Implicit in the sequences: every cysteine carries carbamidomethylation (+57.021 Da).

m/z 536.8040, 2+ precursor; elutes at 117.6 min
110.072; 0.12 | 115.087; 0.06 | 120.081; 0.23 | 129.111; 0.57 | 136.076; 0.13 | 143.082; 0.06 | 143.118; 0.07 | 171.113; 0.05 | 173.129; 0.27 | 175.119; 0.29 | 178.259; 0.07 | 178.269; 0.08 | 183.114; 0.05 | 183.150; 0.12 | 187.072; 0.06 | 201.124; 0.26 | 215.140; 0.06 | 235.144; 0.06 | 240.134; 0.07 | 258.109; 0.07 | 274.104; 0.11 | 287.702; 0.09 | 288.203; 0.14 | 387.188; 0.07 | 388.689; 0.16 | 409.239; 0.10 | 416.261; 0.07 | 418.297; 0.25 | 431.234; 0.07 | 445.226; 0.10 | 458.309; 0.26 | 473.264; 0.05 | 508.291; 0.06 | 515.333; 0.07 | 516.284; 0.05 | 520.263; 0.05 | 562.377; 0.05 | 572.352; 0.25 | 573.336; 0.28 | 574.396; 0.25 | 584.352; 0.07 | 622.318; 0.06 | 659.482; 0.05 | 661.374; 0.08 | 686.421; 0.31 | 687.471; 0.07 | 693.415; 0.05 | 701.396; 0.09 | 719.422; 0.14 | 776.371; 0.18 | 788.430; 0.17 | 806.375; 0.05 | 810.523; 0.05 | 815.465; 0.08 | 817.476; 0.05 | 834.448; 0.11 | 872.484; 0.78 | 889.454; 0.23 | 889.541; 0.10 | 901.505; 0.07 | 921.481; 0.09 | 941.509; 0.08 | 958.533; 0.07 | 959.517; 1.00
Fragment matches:
959.517 y9
872.484 y8
686.421 y6
175.119 y1
573.336 y5
173.129 a2
458.309 y4
201.124 b2
288.203 y2
274.104 int. SGE
941.509 y9-H2O
815.465 y7
387.188 b4
240.134 b3-H2O
143.118 int. GL-CO
187.072 int. GE
171.113 int. GL
183.114 b2-H2O
Sequence: ISGELDGLLR
Confidence in the match: 99%
Molecular formula: C46H81N13O16 | Mass error: +1.0 ppm | Source protein: diguanylate cyclase (RHE_CH02386, Q2K7M0) | Position in protein: 87-96 | Measured neutral mass: 1071.593 Da

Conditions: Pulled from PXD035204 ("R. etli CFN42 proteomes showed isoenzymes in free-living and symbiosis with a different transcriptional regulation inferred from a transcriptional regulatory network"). The material is from Rhizobium etli CFN 42. Conditions of this sample: strain: CFN42; material: free-living cells; setting: free-living culture; time: 6 h growth; medium: minimal medium with ammonium chloride and succinate. Digestion protease: trypsin. Peptides were fragmented with HCD and the spectra were recorded on LTQ.